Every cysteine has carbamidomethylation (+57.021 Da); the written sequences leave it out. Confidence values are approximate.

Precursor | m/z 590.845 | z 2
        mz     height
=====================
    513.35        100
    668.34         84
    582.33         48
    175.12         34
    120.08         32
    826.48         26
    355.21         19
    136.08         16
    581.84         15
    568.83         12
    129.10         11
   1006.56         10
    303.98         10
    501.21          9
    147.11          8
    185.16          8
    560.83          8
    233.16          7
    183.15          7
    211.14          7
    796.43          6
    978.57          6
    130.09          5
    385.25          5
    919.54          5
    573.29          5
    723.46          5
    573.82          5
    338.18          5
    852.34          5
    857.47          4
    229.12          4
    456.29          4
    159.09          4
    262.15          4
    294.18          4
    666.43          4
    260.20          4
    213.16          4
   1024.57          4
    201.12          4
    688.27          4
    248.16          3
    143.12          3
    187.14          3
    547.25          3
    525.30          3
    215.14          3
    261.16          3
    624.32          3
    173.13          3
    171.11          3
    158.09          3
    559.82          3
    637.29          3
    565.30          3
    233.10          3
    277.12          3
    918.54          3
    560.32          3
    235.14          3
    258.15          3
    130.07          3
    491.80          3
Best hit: PTRPTDKPLR
Certainty: 98%
Runners-up: n/a
Molecular formula: C51H89N17O15
Theoretical neutral mass: 1179.6724 Da
Matched intensity: 60%
Precursor neutral mass: 1179.675 Da
Residues the ladder does not order: P1-T2, P4-D6, P8-L9
Peak assignments: 175.12 y1; 385.25 y3; 513.35 y4; 826.48 y7; 491.80 y8++; 355.21 b3; 668.34 b6; 796.43 b7; 1006.56 b9; 158.09 y1-NH3; 338.18 b3-NH3; 171.11 a2; 978.57 a9; 581.84 precursor-H2O++; 582.33 precursor-NH3++; 183.15 internal PL-CO; 211.14 internal PL

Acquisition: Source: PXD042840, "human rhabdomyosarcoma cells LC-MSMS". Organism: Homo sapiens. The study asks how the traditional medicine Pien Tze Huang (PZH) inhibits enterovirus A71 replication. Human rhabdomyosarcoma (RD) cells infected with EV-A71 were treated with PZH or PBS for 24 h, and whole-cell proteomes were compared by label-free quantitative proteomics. Recorded for this sample: run type: blank. Enzymatic digestion was performed using trypsin. Tandem mass spectra were obtained on Q Exactive HF by means of HCD fragmentation.